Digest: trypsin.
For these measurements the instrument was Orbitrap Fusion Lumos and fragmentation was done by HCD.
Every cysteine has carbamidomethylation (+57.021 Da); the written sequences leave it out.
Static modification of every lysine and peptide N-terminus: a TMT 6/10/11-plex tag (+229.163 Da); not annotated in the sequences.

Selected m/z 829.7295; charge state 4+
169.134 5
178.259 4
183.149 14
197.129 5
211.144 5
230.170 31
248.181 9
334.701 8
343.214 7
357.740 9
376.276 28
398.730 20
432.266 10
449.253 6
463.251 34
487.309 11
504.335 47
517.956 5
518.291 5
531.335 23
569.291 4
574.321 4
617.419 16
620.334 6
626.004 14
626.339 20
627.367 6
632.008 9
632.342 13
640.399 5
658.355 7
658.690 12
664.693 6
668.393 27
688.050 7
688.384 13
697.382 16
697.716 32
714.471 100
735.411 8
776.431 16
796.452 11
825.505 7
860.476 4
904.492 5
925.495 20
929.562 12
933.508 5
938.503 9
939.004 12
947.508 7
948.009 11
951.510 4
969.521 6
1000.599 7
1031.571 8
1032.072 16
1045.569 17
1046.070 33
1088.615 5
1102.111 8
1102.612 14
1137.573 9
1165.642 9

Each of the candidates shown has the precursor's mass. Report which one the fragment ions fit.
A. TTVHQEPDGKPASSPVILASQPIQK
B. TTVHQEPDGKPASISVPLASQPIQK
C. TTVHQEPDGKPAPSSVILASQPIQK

Which one? A, TTVHQEPDGKPASSPVILASQPIQK.

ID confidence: very high, 99%
Peak identities: 714.471 y4 | 504.335 y2 | 463.251 b6^2+ | 1046.070 b16^2+ iso1 | 697.716 b16^3+ iso1 | 230.170 whole tag | 376.276 y1 | 668.393 b4 | 531.335 b3 | 925.495 b6 | 398.730 b5^2+ | 1045.569 b16^2+ | 776.431 b10^2+ | 697.382 b16^3+ | 617.419 y3 | 183.149 int(PI-28) | 1102.612 b17^2+ iso1 | 632.342 b14^3+ iso1 | 929.562 y6 | 939.004 b14-18^2+ iso1 | 948.009 b14^2+ iso1 | 796.452 b5 | 487.309 y2-17 | 432.266 b2 | 1137.573 b8 | 357.740 y4^2+ | 938.503 b14-18^2+ | 632.008 b14^3+ | 1102.111 b17^2+ | 334.701 b4^2+ | 825.505 y5-17 | 947.508 b14^2+ | 1000.599 y7 | 627.367 int(PDGK) | 197.129 int(PV) | 640.399 a4 | 211.144 int(PI) | 169.134 int(PV-28) | 518.291 b10^3+ iso1 | 517.956 b10^3+ | 569.291 b8^2+ | 860.476 b12^2+